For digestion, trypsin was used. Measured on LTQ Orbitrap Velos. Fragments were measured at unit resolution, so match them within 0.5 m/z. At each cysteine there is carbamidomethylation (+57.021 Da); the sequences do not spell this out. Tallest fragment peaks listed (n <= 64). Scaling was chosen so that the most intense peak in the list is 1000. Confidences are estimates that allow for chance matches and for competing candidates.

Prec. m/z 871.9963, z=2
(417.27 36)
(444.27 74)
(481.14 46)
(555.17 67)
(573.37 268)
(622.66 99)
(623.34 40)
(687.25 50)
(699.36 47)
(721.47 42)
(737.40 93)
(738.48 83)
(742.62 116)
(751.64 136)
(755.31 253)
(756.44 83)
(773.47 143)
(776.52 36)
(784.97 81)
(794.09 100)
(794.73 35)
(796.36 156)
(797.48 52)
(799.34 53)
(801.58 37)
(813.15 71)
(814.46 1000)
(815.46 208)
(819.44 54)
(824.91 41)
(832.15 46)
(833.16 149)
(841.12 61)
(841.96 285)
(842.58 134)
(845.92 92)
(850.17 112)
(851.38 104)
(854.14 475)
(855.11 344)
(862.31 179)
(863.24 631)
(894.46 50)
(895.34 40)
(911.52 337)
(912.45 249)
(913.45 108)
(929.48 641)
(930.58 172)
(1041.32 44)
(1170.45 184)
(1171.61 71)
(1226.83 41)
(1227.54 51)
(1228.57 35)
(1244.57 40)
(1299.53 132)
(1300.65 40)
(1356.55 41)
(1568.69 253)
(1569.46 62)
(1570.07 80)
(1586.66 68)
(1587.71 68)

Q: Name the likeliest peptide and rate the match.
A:
* KIKETVDQVEELRR, probability 0.99

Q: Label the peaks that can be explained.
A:
y3: 444.27
b4-H2O: 481.14
y4-H2O: 555.17
y4: 573.37
y10++: 622.66
y11++: 687.25
b6: 699.36
y12++: 751.64
b13++: 784.97
b7-H2O: 796.36
y6: 801.58
b7: 814.46
b7 13C: 815.46
parent-H2O++: 863.24
y7: 929.48
y7 13C: 930.58
b9: 1041.32
b10: 1170.45
b10 13C: 1171.61
y10-NH3: 1227.54
y10-NH3 13C: 1228.57
y10: 1244.57
b11: 1299.53
b11 13C: 1300.65
y11-NH3: 1356.55
b13: 1568.69

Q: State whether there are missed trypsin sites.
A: The count is 3, after K1, K3 and R13.

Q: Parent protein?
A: Cytoplasmic dynein 1 heavy chain 1 (DYNC1H1, Q14204), residues 3207 to 3220.

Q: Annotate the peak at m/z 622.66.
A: The peak at m/z 622.66 belongs to y10++, i.e. the last 10 residues (TVDQVEELRR), charge 2+.